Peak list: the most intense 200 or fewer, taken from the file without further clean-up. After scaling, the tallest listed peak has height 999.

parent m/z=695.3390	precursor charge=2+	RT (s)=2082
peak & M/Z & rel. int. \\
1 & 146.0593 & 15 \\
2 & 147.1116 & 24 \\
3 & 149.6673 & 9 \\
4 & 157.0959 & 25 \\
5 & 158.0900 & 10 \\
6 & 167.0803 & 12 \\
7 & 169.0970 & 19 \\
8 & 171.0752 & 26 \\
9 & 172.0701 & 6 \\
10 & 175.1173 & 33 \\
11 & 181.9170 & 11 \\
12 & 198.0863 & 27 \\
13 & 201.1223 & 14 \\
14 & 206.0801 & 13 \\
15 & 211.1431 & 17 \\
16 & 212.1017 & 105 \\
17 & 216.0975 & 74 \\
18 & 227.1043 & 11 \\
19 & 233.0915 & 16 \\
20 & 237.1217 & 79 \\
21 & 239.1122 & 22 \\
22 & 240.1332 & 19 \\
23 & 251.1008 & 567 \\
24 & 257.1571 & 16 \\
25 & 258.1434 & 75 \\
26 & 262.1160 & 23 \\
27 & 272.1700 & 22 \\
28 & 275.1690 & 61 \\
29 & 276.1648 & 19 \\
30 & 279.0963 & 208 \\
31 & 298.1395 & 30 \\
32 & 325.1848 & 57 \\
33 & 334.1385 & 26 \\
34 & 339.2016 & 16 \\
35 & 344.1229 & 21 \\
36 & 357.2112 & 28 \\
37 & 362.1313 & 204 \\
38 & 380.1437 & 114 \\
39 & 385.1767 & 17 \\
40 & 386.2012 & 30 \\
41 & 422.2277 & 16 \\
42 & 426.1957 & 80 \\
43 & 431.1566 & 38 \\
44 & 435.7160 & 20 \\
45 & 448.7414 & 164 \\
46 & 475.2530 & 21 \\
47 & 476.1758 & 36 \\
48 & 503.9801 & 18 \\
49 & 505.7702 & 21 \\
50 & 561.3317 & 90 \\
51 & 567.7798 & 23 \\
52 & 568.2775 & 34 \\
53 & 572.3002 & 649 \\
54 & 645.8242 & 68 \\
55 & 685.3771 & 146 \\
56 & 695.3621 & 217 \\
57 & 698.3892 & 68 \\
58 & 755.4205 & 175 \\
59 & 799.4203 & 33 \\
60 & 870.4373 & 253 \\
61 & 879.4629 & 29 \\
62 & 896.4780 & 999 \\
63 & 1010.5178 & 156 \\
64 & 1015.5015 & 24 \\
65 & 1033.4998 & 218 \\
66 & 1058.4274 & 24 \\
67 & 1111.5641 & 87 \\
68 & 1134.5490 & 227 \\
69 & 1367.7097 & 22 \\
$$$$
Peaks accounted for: 147.1116 [y1] | 275.1690 [y2] | 475.2530 [y4] | 572.3002 [y5] | 685.3771 [y6] | 799.4203 [y7] | 896.4780 [y8] | 448.7414 [y8++] | 1010.5178 [y9] | 1111.5641 [y10] | 279.0963 [b2] | 380.1437 [b3] | 257.1571 [y2-H2O] | 258.1434 [y2-NH3] | 386.2012 [y3-H2O] | 362.1313 [b3-H2O] | 476.1758 [b4-H2O] | 251.1008 [a2] | 169.0970 [internal PA] | 198.0863 [internal TN-H2O] | 211.1431 [internal LP] | 212.1017 [internal NP] | 216.0975 [internal TN] | 298.1395 [internal PAE] | 325.1848 [internal PNL] | 426.1957 [internal PAEQ]
Possible peptides:
  DYTNPNLPAEQK (0.99)
Chemical formula: C60H92N16O22 | Calculated monoisotopic mass: 1388.6572 Da | Precursor error: +4.5 ppm | Matched intensity: 66% | Backbone bonds with an ion: 9 of 11 | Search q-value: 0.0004 | Measured neutral mass: 1388.663 Da | Order not fixed by the main ion series: D1-Y2, A9-E10

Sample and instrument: Sampled organism(s): Arabidopsis thaliana. The peptides result from digestion with trypsin.